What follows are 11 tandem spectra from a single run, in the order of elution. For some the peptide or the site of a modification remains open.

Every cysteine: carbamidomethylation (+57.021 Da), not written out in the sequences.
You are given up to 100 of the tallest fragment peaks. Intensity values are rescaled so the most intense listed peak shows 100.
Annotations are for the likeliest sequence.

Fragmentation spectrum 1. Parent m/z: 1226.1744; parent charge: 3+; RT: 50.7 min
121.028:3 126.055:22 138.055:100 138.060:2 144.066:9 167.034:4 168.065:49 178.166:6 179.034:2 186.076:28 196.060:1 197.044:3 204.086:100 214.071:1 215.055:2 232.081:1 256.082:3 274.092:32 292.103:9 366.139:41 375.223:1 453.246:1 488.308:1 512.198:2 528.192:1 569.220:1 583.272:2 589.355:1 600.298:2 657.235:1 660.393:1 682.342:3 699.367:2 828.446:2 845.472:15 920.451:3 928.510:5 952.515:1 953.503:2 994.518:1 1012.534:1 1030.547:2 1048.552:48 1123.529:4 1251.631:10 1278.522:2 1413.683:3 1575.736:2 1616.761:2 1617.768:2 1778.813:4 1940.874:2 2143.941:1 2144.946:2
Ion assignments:
HexNAc oxonium	204.086
HexNAc fragment oxonium	138.055
HexNAc-2H2O oxonium	168.065
Y1	1048.552
HexHexNAc oxonium	366.139
NeuAc-H2O oxonium	274.092
HexNAc-H2O oxonium	186.076
Y0	845.472
Y2	1251.631
NeuAc oxonium	292.103
HexNAc fragment oxonium	144.066
b7-NH3	682.342
Y3	1413.683
Y4	1575.736
HexHexNAcFuc oxonium	512.198
b6	600.298
b6-NH3	583.272
b7	699.367
y3	375.223
y5	589.355
y6	660.393
b5-H2O	453.246
y4	488.308
HexHexNAcNeuAc oxonium	657.235
Hex2HexNAc oxonium	528.192
Top candidate: AN(HexNAc7Hex6Fuc1NeuAc1)ATIEVK
Confidence in the match: 0.90
Other possibilities: none found

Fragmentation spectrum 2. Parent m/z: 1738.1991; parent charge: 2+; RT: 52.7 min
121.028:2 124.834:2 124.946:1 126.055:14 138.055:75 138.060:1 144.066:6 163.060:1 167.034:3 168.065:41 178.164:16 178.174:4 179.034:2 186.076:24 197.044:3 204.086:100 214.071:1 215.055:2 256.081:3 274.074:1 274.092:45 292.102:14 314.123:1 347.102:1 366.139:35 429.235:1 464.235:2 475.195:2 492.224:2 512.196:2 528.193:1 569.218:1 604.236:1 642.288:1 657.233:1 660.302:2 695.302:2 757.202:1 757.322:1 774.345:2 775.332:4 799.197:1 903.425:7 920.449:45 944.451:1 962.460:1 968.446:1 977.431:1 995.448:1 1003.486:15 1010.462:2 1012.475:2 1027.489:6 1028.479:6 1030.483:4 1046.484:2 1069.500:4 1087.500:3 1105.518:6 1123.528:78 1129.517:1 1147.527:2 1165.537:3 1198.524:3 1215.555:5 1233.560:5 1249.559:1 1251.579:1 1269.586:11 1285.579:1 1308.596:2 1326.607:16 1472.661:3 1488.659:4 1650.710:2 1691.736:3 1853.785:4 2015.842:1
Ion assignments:
HexNAc oxonium	204.086
Y1	1123.528
HexNAc fragment oxonium	138.055
Y0	920.449
NeuAc-H2O oxonium	274.092
HexNAc-2H2O oxonium	168.065
HexHexNAc oxonium	366.139
HexNAc-H2O oxonium	186.076
Y2	1326.607
NeuAc oxonium	292.102
Y1+Fuc	1269.586
HexNAc fragment oxonium	144.066
Y3	1488.659
Y2+Fuc	1472.661
y4-NH3	475.195
HexHexNAcFuc oxonium	512.196
Y4	1650.710
b6	660.302
b7	774.345
y4	492.224
HexHexNAcNeuAc oxonium	657.233
b7-NH3	757.322
b6-H2O	642.288
Hex2HexNAc oxonium	528.193
y5-NH3	604.236
b4	429.235
Top candidate: LSVECANK plus an N-glycan near 2555 Da; its composition is open
Confidence in the match: 0.90
Other possibilities: none found

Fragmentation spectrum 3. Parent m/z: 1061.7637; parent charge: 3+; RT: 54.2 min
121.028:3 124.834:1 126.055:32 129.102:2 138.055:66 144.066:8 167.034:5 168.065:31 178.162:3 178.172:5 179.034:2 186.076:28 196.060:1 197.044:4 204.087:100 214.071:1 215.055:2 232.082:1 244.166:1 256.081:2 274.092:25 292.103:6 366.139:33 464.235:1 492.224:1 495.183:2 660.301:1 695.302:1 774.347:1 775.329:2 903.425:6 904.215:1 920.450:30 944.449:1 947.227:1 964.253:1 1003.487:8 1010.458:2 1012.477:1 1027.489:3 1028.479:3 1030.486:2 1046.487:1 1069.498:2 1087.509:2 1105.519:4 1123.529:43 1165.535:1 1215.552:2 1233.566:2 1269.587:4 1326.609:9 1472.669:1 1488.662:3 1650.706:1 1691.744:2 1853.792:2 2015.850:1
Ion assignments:
HexNAc oxonium	204.087
HexNAc fragment oxonium	138.055
Y1	1123.529
HexHexNAc oxonium	366.139
HexNAc-2H2O oxonium	168.065
Y0	920.450
HexNAc-H2O oxonium	186.076
NeuAc-H2O oxonium	274.092
Y2	1326.609
HexNAc fragment oxonium	144.066
NeuAc oxonium	292.103
Y1+Fuc	1269.587
Y3	1488.662
y1-H2O	129.102
Y4	1650.706
y4	492.224
Y2+Fuc	1472.669
b6	660.301
b7	774.347
Top candidate: LSVECAN(HexNAc5Hex5Fuc1NeuAc1)K
Confidence in the match: 0.90
Other possibilities: none found

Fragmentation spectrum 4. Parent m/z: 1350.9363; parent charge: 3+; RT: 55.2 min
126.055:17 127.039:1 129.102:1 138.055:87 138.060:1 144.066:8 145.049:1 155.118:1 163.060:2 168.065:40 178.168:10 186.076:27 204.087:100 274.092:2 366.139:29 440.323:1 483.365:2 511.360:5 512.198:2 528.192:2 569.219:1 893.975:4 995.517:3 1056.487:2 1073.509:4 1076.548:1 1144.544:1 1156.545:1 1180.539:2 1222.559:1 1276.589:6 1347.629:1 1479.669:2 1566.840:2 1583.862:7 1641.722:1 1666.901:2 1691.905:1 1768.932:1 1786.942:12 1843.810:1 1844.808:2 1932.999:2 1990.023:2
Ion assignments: -
Top candidate: unidentified

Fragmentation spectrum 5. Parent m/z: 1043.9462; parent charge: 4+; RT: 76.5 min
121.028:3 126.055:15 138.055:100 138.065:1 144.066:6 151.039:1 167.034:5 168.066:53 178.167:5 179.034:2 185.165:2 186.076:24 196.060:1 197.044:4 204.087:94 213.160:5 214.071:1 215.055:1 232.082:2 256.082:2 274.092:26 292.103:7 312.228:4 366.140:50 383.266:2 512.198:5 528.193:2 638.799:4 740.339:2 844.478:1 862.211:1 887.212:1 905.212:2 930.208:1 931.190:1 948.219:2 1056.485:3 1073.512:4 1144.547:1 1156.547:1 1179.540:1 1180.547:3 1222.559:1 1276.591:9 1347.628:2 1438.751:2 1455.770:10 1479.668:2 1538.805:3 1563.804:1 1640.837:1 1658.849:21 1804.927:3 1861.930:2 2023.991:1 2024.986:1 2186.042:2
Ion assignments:
HexNAc fragment oxonium	138.055
HexNAc oxonium	204.087
HexNAc-2H2O oxonium	168.066
HexHexNAc oxonium	366.140
NeuAc-H2O oxonium	274.092
HexNAc-H2O oxonium	186.076
Y1	1658.849
Y0	1455.770
NeuAc oxonium	292.103
HexNAc fragment oxonium	144.066
HexHexNAcFuc oxonium	512.198
b2	213.160
y10	1073.512
b3	312.228
y10-NH3	1056.485
Hex2HexNAc oxonium	528.193
a2	185.165
Y2	1861.930
b4	383.266
Y4	2186.042
Y3 M+1	2024.986
y11	1144.547
Y3	2023.991
Top candidate: VLVAPPSEEAN(HexNAc5Hex6Fuc1NeuAc2)TTK at M+1
Confidence in the match: 0.90
Other possibilities: none found

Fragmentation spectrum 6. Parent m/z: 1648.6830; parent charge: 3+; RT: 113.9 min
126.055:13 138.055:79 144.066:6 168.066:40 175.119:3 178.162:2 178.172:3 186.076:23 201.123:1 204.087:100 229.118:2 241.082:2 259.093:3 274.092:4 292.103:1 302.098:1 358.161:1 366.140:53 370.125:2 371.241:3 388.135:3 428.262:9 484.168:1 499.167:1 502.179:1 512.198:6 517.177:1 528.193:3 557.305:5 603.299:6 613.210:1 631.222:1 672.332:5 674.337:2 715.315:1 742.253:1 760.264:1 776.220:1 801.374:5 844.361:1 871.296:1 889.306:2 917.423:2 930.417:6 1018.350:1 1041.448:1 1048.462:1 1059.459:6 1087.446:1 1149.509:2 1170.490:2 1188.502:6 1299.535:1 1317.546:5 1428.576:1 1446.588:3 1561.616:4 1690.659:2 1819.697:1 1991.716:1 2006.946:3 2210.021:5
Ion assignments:
HexNAc oxonium	204.087
HexNAc fragment oxonium	138.055
HexHexNAc oxonium	366.140
HexNAc-2H2O oxonium	168.066
HexNAc-H2O oxonium	186.076
HexNAc fragment oxonium	144.066
HexHexNAcFuc oxonium	512.198
y5	603.299
Y1	2210.021
NeuAc-H2O oxonium	274.092
Hex2HexNAc oxonium	528.193
int(EE)	259.093
Y0	2006.946
y6	674.337
int(EE-H2O)	241.082
y10	1149.509
y8	917.423
y9	1048.462
NeuAc oxonium	292.103
int(IS)	201.123
Top candidate: AVISMLNETMNEAPEETK plus an N-glycan near 2936 Da; its composition is open, taking the precursor as the M+1 isotope peak
Confidence in the match: 0.90
Other possibilities: none found

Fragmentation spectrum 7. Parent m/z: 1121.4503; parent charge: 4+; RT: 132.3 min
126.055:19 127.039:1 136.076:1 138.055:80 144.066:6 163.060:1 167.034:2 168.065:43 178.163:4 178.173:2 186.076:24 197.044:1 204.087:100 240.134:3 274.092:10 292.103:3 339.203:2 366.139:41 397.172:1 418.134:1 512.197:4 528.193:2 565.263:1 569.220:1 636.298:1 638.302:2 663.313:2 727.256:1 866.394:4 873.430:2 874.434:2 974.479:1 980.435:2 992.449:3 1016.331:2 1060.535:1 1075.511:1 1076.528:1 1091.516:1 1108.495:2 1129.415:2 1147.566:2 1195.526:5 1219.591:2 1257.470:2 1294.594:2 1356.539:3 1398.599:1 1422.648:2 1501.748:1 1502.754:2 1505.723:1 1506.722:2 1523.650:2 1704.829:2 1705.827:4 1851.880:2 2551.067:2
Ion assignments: -
Top candidate: not identified

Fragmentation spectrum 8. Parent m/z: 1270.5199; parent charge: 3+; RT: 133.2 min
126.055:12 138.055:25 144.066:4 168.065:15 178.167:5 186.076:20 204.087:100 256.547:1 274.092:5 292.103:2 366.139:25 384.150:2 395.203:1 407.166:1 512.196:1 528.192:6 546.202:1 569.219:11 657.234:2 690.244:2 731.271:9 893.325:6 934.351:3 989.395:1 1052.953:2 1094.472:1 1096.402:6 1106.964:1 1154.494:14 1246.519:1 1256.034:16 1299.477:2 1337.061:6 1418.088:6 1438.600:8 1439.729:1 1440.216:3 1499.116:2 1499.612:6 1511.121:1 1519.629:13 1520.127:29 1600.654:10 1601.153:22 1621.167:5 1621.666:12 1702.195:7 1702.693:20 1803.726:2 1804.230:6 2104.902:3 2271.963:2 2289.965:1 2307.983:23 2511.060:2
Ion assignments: -
Top candidate: not identified

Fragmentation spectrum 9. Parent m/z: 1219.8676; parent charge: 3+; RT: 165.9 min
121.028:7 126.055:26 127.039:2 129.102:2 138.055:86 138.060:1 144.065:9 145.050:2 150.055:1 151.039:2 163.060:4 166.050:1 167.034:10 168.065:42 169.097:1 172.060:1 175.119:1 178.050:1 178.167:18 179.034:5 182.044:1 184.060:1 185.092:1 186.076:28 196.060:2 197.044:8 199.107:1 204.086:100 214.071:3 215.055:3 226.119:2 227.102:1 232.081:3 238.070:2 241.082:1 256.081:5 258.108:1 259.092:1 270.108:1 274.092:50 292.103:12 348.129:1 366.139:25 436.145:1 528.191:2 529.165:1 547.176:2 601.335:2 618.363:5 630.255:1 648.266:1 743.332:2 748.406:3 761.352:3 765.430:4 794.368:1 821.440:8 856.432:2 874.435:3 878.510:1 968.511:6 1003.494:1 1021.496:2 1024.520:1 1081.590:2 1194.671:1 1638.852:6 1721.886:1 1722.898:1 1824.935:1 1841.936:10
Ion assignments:
HexNAc oxonium	204.086
HexNAc fragment oxonium	138.055
NeuAc-H2O oxonium	274.092
HexNAc-2H2O oxonium	168.065
HexNAc-H2O oxonium	186.076
HexHexNAc oxonium	366.139
NeuAc oxonium	292.103
Y1	1841.936
HexNAc fragment oxonium	144.065
Y0	1638.852
y5	618.363
y6	765.430
b7	761.352
b8	874.435
y6-NH3	748.406
b7-H2O	743.332
y5-NH3	601.335
Hex2HexNAc oxonium	528.191
y1-H2O	129.102
b8-H2O	856.432
b9	1021.496
b6	648.266
y7	878.510
b9-H2O	1003.494
int(QE)	258.108
b6-H2O	630.255
Top candidate: MTQESALIFPFLNK carrying about 2019 Da of N-glycan of unsettled composition
Confidence in the match: 0.90
Other possibilities: none found

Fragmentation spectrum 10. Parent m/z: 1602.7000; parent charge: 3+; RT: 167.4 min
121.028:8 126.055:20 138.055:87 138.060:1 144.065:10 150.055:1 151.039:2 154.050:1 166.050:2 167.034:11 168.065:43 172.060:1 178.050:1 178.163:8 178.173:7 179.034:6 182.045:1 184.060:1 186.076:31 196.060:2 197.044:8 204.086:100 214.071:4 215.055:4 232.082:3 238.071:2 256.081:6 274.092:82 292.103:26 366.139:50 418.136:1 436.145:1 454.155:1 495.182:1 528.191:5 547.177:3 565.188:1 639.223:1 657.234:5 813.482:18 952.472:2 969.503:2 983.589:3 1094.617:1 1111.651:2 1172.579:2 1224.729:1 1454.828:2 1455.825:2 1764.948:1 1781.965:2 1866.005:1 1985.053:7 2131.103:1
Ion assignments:
HexNAc oxonium	204.086
HexNAc fragment oxonium	138.055
NeuAc-H2O oxonium	274.092
HexHexNAc oxonium	366.139
HexNAc-2H2O oxonium	168.065
HexNAc-H2O oxonium	186.076
NeuAc oxonium	292.103
y9	813.482
HexNAc fragment oxonium	144.065
Y1	1985.053
HexHexNAcNeuAc oxonium	657.234
Hex2HexNAc oxonium	528.191
y11	983.589
y12	1111.651
Y0	1781.965
b9-NH3	952.472
b9	969.503
y15 M+1	1455.825
y15	1454.828
y13	1224.729
Y1+Fuc	2131.103
y12-NH3	1094.617
Top candidate: NNVTEIQGIPGAASGLIK with an N-glycan of about 3024 Da, composition not settled
Confidence in the match: 0.90
Other possibilities: none found

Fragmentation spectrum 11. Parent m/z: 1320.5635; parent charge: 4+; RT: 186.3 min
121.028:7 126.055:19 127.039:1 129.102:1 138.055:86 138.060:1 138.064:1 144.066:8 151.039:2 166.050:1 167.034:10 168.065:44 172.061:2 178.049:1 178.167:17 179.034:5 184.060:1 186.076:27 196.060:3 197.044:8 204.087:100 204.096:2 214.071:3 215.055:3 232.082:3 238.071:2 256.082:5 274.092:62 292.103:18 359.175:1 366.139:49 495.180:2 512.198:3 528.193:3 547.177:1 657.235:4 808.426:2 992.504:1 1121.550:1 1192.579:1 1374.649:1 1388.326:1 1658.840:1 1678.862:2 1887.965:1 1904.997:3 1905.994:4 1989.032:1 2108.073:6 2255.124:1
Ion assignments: -
Top candidate: none found

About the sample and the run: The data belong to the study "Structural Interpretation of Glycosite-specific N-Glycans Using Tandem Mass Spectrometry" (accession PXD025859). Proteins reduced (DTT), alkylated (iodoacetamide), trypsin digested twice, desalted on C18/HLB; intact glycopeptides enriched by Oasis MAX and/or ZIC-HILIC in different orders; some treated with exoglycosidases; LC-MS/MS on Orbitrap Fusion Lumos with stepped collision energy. Experimental condition: organism: Mus musculus; material: brain; treatment: untreated; extract: C18 desalting, MAX then HILIC glycopeptide enrichment. Proteins were subjected to digestion with trypsin. Which instrument and fragmentation? Orbitrap Fusion Lumos and HCD.